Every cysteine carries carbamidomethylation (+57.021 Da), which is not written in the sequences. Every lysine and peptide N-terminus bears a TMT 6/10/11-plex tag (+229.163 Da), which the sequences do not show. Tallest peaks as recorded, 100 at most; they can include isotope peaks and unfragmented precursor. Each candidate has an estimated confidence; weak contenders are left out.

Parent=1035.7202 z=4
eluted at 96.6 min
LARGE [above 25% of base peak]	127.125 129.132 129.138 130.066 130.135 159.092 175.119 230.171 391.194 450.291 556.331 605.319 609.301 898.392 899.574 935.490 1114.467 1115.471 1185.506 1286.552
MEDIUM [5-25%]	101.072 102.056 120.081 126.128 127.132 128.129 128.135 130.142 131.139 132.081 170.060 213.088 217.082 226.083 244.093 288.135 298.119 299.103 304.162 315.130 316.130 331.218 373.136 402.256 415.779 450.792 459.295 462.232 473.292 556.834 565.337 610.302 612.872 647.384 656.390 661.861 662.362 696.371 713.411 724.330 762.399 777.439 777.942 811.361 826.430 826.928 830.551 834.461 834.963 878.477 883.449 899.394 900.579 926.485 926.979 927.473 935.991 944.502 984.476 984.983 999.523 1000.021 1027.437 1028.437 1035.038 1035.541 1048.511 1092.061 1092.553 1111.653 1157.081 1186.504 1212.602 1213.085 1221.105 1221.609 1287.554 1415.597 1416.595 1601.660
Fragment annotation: 175.119 (y1), 304.162 (y2), 391.194 (y3), 462.232 (y4), 609.301 (y5), 724.330 (y6), 811.361 (y7), 898.392 (y8), 1027.437 (y9), 1114.467 (y10), 1185.506 (y11), 1286.552 (y12), 1415.597 (y13), 331.218 (b1), 402.256 (b2), 473.292 (b3), 830.551 (b4), 415.779 (b4 2+), 605.319 (b7 2+), 661.861 (b8 2+), 762.399 (b10 2+), 826.430 (b11 2+), 883.449 (b12 2+), 984.476 (b14 2+), 1048.511 (b15 2+), 899.574 (b5-H3PO4), 450.291 (b5-H3PO4 2+), 1111.653 (b7-H3PO4), 556.331 (b7-H3PO4 2+), 612.872 (b8-H3PO4 2+), 656.390 (b9-H3PO4 2+), 696.371 (b9-H2O 2+), 713.411 (b10-H3PO4 2+), 777.439 (b11-H3PO4 2+), 834.461 (b12-H3PO4 2+), 935.490 (b14-H3PO4 2+), 999.523 (b15-H3PO4 2+), 1092.061 (b17-H3PO4 2+), 1221.105 (b19-H3PO4 2+), 213.088 (internal PD), 217.082 (internal SE), 244.093 (internal DQ), 288.135 (internal EW-CO), 298.119 (internal EW-H2O), 315.130 (internal DQA), 316.130 (internal EW), 373.136 (internal NEE), 101.072 (Imm-Q), 102.056 (Imm-E), 120.081 (Imm-F), 159.092 (Imm-W), 230.171 (cleaved tag), 126.128 (reporter ion), 127.125 (reporter ion), 127.132 (reporter ion), 128.129 (reporter ion), 128.135 (reporter ion), 129.132 (reporter ion), 129.138 (reporter ion), 130.135 (reporter ion), 130.142 (reporter ion), 131.139 (reporter ion), 450.792 (b5-H3PO4 2+ isotope), 556.834 (b7-H3PO4 2+ isotope), 610.302 (y5 isotope), 662.362 (b8 2+ isotope), 777.942 (b11-H3PO4 2+ isotope), 826.928 (b11 2+ isotope), 834.963 (b12-H3PO4 2+ isotope), 899.394 (y8 isotope), 900.579 (b5-H3PO4 isotope), 935.991 (b14-H3PO4 2+ isotope), 984.983 (b14 2+ isotope), 1000.021 (b15-H3PO4 2+ isotope), 1028.437 (y9 isotope), 1115.471 (y10 isotope), 1186.504 (y11 isotope), 1221.609 (b19-H3PO4 2+ isotope), 1287.554 (y12 isotope), 1416.595 (y13 isotope)
Match: TAAKS[Phospho]PDLSNQNSDQANEEWETASESSDFASER [secure, 99%]
PTMs: phosphorylation on S5
Monoisotopic mass: 4138.8282 Da
Precursor error: +5.7 ppm
From protein: Protein PRRC2A (Prrc2a, Q7TSC1)
Position in protein: 1298-1330
Residues whose order the peaks leave open: S5-D7, S9-N10, S13-D14, A16-W20

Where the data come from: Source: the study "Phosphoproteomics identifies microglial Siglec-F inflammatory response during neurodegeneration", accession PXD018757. The sample is from Mus musculus. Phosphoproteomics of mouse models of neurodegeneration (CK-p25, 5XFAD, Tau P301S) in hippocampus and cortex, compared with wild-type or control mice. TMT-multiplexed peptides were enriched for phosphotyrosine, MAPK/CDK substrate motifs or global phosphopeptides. Sample conditions: method: TMT labelled, phosphopeptide enrichment, LC-MS/MS. Protein digestion was performed with trypsin. Peptide fragmentation: HCD.